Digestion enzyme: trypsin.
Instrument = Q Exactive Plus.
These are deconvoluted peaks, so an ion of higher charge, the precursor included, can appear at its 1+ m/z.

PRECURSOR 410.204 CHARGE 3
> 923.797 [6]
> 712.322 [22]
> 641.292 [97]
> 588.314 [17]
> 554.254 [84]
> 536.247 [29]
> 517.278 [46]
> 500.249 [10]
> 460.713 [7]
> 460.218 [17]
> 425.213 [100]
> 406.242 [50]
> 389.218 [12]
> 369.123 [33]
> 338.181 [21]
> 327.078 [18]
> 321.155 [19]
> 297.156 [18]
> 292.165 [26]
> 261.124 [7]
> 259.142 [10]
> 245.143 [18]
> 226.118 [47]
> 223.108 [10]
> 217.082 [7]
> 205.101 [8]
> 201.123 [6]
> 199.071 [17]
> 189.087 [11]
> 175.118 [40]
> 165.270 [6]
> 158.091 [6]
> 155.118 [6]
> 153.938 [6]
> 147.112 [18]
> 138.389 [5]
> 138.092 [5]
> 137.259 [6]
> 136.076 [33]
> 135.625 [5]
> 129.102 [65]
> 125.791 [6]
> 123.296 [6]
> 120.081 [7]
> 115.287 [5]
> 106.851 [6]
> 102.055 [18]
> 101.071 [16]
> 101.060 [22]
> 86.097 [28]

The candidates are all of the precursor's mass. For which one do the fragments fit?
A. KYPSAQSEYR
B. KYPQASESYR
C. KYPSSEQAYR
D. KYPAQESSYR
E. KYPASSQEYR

Chosen: B (KYPQASESYR).

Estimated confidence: 0.99
Peak annotations: immonium Q at 101.071, immonium E at 102.055, immonium Y at 136.076, y1-NH3 at 158.091, y1 at 175.118, int(SE-CO) at 189.087, int(SE-H2O) at 199.071, int(SE) at 217.082, int(PQ) at 226.118, b4++ at 259.142, int(YP) at 261.124, b2 at 292.165, int(PQA) at 297.156, y2-NH3 at 321.155, y2 at 338.181, b3 at 389.218, y3 at 425.213, y8-H2O++ at 460.218, y8-NH3++ at 460.713, b4-NH3 at 500.249, b4 at 517.278, y4-H2O at 536.247, y4 at 554.254, b5 at 588.314, y5 at 641.292, y6 at 712.322